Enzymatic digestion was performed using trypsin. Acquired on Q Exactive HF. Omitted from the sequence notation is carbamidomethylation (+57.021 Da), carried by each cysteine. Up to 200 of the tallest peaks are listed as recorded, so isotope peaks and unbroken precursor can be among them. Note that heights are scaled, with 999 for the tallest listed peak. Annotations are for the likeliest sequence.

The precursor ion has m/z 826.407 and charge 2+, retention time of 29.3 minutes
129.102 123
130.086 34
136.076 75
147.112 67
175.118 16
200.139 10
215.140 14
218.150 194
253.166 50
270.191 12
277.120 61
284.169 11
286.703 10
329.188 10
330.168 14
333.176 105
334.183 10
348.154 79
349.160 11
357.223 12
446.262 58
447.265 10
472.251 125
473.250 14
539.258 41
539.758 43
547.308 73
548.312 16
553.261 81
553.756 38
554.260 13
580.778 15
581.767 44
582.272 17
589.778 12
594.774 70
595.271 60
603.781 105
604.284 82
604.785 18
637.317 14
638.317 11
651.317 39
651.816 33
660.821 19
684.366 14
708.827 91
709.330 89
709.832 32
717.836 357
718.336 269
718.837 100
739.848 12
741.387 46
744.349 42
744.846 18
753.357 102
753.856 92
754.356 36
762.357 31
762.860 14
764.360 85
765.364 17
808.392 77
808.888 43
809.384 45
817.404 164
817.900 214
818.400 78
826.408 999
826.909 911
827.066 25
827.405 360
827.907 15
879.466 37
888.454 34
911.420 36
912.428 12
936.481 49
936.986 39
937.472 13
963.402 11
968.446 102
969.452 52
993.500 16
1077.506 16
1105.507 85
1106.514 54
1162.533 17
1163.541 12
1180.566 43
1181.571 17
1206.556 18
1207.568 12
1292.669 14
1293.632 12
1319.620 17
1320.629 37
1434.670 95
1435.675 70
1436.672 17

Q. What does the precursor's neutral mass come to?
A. Taking the proton mass 1.00728 off the m/z and then multiplying by 2 gives 1650.799 Da.

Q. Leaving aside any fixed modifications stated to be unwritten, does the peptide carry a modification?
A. The answer is no.

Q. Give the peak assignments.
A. 147.112 = y1; 218.150 = y2; 333.176 = y3; 446.262 = y4; 547.308 = y5; 684.366 = y6; 741.387 = y7; 888.454 = y8; 270.191 = b2; 357.223 = b3; 764.360 = b6; 911.420 = b7; 968.446 = b8; 1105.507 = b9; 553.261 = b9^2; 1206.556 = b10; 603.781 = b10^2; 1319.620 = b11; 1434.670 = b12; 717.836 = b12^2; 753.357 = b13^2; 129.102 = y1-H2O; 130.086 = y1-NH3; 200.139 = y2-H2O; 253.166 = b2-NH3; 594.774 = b10-H2O^2; 651.317 = b11-H2O^2; 708.827 = b12-H2O^2; 744.349 = b13-H2O^2; 1077.506 = a9; 817.404 = parent-H2O^2; 817.900 = parent-NH3^2; 826.408 = parent^2; 215.140 = int TL; 330.168 = int TLD; 136.076 = imm(Y); 447.265 = y4+i; 548.312 = y5+i; 595.271 = b10-H2O^2+i; 604.284 = b10^2+i; 604.785 = b10^2+2i; 651.816 = b11-H2O^2+i; 709.330 = b12-H2O^2+i; 709.832 = b12-H2O^2+2i; 718.336 = b12^2+i; 718.837 = b12^2+2i; 744.846 = b13-H2O^2+i; 753.856 = b13^2+i; 754.356 = b13^2+2i; 765.364 = b6+i; 818.400 = parent-NH3^2+i; 826.909 = parent^2+i; 827.405 = parent^2+2i; 827.907 = parent^2+3i; 912.428 = b7+i; 969.452 = b8+i; 1106.514 = b9+i; 1207.568 = b10+i; 1435.675 = b12+i; 1436.672 = b12+2i

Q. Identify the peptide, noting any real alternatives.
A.
  LRSEYDFGHTLDAK 99%

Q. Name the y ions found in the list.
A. y1, y2, y3, y4, y5, y6, y7 and y8.